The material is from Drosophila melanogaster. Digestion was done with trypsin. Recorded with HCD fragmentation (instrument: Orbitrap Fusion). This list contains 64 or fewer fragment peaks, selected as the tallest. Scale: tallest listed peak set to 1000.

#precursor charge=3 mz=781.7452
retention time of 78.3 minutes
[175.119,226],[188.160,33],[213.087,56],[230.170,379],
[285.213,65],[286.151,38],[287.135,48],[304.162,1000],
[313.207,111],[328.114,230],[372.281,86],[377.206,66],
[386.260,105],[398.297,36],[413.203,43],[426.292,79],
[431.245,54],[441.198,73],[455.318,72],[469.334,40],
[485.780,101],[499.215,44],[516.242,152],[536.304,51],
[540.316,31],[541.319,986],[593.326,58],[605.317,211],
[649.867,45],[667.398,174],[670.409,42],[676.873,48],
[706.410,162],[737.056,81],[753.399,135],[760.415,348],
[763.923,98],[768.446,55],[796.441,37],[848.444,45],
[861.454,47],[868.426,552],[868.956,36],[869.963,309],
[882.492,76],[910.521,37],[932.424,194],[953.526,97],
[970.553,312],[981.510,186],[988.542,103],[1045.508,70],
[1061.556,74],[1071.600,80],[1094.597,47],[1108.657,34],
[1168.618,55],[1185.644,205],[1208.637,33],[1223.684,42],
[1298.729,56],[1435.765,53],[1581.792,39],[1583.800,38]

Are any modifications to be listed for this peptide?
Yep: a TMT 6/10/11-plex tag on the N-terminus, oxidation on M1 and a TMT 6/10/11-plex tag on K12.

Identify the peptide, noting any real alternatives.
* [TMT6plex]-M[Oxidation]LDPDDLINTPK[TMT6plex]PDER (confident)

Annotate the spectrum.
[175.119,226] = y1,[188.160,33] = unassigned,[213.087,56] = DP internal,[230.170,379] = intact tag,
[285.213,65] = unassigned,[286.151,38] = y2-H2O,[287.135,48] = y2-NH3,[304.162,1000] = y2,
[313.207,111] = unassigned,[328.114,230] = DPD internal,[372.281,86] = unassigned,[377.206,66] = b1,
[386.260,105] = unassigned,[398.297,36] = unassigned,[413.203,43] = unassigned,[426.292,79] = b2-CH4SO,
[431.245,54] = unassigned,[441.198,73] = LDPD internal,[455.318,72] = PK[TMT6plex] internal,[469.334,40] = unassigned,
[485.780,101] = y6^2,[499.215,44] = y4-NH3,[516.242,152] = y4,[536.304,51] = y7^2,
[540.316,31] = unassigned,[541.319,986] = b3-CH4SO,[593.326,58] = y8^2,[605.317,211] = b3,
[649.867,45] = y9^2,[667.398,174] = PK[TMT6plex]PD internal,[670.409,42] = NTPK[TMT6plex] internal,[676.873,48] = unassigned,
[706.410,162] = y10^2,[737.056,81] = unassigned,[753.399,135] = b5-CH4SO,[760.415,348] = parent-CH4SO^3,
[763.923,98] = y11^2,[768.446,55] = unassigned,[796.441,37] = PK[TMT6plex]PDE internal,[848.444,45] = unassigned,
[861.454,47] = y13-NH3^2,[868.426,552] = b6-CH4SO,[868.956,36] = unassigned,[869.963,309] = y13^2,
[882.492,76] = unassigned,[910.521,37] = unassigned,[932.424,194] = b6,[953.526,97] = y6-NH3,
[970.553,312] = y6,[981.510,186] = b7-CH4SO,[988.542,103] = unassigned,[1045.508,70] = b7,
[1061.556,74] = unassigned,[1071.600,80] = y7,[1094.597,47] = b8-CH4SO,[1108.657,34] = unassigned,
[1168.618,55] = y8-NH3,[1185.644,205] = y8,[1208.637,33] = b9-CH4SO,[1223.684,42] = unassigned,
[1298.729,56] = y9,[1435.765,53] = unassigned,[1581.792,39] = unassigned,[1583.800,38] = unassigned

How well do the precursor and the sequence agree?
We calculate m/z 781.7471, so the error is -2.4 ppm.

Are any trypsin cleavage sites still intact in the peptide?
None were missed.

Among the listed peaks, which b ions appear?
b1, b3, b6 and b7.

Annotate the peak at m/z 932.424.
m/z: 932.424 | Ion: b6 | Description: the first 6 residues (MLDPDD), charge 1+